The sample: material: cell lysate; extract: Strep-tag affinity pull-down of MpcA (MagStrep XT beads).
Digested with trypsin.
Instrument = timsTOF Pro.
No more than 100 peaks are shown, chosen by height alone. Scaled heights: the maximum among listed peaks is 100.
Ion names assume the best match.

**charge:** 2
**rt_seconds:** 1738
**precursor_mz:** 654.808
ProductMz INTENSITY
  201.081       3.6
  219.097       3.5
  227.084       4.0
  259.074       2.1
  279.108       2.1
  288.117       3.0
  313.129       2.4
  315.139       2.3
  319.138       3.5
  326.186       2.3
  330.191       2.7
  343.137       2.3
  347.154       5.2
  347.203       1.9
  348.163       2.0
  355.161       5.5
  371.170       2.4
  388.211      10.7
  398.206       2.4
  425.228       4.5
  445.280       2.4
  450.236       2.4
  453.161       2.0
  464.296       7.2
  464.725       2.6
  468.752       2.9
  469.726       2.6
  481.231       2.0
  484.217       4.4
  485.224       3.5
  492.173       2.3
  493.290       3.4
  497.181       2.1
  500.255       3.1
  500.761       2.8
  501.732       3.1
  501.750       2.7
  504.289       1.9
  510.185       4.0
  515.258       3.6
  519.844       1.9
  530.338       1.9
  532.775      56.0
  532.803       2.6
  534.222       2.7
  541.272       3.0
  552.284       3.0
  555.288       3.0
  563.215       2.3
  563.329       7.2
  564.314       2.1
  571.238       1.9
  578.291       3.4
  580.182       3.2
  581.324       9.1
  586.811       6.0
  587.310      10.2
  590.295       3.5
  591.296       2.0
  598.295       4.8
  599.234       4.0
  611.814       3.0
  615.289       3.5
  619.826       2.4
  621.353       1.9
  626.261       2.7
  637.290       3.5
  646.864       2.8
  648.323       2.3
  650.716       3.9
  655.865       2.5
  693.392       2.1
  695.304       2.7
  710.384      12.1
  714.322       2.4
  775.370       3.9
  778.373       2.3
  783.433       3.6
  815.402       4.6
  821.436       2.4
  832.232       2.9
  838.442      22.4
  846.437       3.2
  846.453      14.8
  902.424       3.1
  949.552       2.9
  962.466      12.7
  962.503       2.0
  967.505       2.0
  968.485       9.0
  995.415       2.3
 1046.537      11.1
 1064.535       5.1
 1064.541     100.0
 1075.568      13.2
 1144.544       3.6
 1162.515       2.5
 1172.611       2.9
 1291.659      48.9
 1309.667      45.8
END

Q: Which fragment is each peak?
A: y2 219.10; y4 347.15; internal-PEGA 355.16; b4-H2O 453.16; y5 484.22; b5-H2O 510.19; y11++ 532.78; a6 571.24; y12++ 590.30; b6 599.23; y7 710.38; y9 838.44; b9 962.47; y10 967.51; y11-H2O 1046.54; y11 1064.54

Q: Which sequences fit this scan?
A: EDPEGAILHGAAE (high)

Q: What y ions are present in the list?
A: y2, y4, y5, y7, y9, y10, y11 and y12.

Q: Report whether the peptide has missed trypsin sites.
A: None.

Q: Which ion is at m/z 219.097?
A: m/z 219.097, ion y2, the last 2 residues (AE), charge 1+.

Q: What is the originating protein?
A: PRC-barrel domain-containing protein (BruAb1_1649, Q57BL5), residues 268 to 280.